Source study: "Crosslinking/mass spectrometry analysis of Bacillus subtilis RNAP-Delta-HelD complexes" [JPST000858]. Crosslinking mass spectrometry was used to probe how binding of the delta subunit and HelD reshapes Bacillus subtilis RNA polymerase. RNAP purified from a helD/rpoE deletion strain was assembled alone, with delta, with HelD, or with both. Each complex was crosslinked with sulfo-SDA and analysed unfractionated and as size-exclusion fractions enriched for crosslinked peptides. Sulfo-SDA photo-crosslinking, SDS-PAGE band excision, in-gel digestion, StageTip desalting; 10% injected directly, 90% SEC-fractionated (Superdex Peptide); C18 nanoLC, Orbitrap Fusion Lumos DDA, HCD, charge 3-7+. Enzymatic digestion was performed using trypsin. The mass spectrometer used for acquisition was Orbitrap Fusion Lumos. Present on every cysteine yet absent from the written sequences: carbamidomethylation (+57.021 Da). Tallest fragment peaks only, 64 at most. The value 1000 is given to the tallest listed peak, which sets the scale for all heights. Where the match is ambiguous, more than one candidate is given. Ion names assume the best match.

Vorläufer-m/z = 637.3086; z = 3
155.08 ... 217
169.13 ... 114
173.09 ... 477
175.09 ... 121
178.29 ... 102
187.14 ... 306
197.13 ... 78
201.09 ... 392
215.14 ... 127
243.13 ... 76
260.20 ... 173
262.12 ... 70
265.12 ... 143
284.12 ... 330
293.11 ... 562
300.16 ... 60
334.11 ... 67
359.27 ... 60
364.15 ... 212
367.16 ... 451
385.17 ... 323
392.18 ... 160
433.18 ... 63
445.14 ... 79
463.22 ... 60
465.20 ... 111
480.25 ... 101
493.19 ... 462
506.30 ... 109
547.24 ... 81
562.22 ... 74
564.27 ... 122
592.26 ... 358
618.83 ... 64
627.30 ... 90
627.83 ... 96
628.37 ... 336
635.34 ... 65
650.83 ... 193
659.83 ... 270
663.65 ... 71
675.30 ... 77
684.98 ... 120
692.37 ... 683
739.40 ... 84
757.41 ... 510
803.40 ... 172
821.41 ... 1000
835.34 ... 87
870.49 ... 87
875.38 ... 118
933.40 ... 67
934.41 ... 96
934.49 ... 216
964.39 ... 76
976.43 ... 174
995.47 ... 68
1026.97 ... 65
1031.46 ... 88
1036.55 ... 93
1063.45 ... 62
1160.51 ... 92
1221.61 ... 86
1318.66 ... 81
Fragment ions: 260.20 y2 +LK, 359.27 y3 +V, 506.30 y4 +M(ox), 635.34 y5 +E, 692.37 y6 +G, 821.41 y7 +E, 934.49 y8 +I, 1221.61 y11 +GET, 1318.66 y12 +P, 659.83 y12^2, 201.09 b2 +AE, 364.15 b3 +Y, 493.19 b4 +E, 592.26 b5 +V, 875.38 b8 +PGE, 976.43 b9 +T, 628.37 y6-CH4SO, 757.41 y7-CH4SO, 803.40 y7-H2O, 870.49 y8-CH4SO, 627.83 y12-CH4SO^2, 650.83 y12-H2O^2, 173.09 a2, 465.20 a4, 564.27 a5, 155.08 int. PG, 169.13 int. VP-CO, 187.14 int. TI-CO, 197.13 int. VP, 215.14 int. TI, 243.13 int. IE, 265.12 int. EY-CO, 284.12 int. PGE, 293.11 int. EY, 300.16 int. IEG, 334.11 int. GEM(ox), 385.17 int. PGET, 392.18 int. YEV, 433.18 int. GEM(ox)V, 627.30 int. PGETIE
Assignment: AEYEVPGETIEGEM(ox)VLK
Chance of being right: 99%
Elemental formula: C83H132N18O31S
Explained intensity: 80%
Bonds covered: 13 of 16
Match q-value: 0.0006
Residues the ladder does not order: A1-E2, G7-E8, L16-K17